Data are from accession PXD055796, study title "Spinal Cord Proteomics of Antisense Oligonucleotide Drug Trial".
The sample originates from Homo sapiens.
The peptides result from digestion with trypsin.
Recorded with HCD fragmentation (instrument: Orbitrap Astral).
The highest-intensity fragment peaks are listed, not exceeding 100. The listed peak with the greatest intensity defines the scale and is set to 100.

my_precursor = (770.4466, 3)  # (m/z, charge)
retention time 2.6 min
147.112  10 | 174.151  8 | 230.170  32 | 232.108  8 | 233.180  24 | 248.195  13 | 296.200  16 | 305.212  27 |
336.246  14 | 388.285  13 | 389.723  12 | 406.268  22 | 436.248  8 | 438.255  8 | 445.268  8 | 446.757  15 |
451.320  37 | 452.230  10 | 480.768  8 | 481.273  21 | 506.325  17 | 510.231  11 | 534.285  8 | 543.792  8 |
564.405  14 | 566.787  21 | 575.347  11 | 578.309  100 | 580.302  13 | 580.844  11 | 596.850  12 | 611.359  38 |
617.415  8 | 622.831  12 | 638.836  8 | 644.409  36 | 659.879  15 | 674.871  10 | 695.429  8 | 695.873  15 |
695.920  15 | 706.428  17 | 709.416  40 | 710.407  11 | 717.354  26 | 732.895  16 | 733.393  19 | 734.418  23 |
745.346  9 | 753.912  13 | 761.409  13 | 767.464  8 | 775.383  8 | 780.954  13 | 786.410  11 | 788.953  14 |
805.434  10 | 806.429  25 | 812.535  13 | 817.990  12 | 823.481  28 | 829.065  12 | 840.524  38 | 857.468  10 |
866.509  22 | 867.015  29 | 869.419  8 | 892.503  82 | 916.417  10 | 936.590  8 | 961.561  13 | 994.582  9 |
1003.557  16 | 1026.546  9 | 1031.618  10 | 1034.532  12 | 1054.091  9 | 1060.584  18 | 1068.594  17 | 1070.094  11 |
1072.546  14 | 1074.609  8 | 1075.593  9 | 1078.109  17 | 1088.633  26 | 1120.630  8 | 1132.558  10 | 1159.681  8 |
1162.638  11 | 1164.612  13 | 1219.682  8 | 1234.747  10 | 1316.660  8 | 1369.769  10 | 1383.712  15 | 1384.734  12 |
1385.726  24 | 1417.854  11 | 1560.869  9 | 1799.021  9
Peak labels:
ion	m/z
intact tag	305.212
y4-NH3^2	389.723
b1	406.268
b2-H2O	445.268
y5^2	446.757
y1	451.320
b3	578.309
b6^2	611.359
int PNK[TMTpro]	644.409
b7^2	659.879
b8^2	709.416
y9^2	817.990
int PNK[TMTpro]PV	840.524
y10^2	866.509
y10^2 iso1	867.015
y5	892.503
y7	1088.633
b8	1417.854
Candidates, best first:
  [TMTpro]-TGDPNK[TMTpro]PVPQDTK[TMTpro]	firm, 99%
Molecular formula: C83[13C]21H172N20[15N]6O31
Precursor mass error: -1.2 ppm
Cleavages seen: 7 of 12
Protein match: Neuroligin-3 (NLGN3, Q9NZ94)
Position in protein: 567-579
Measured neutral mass: 2308.318 Da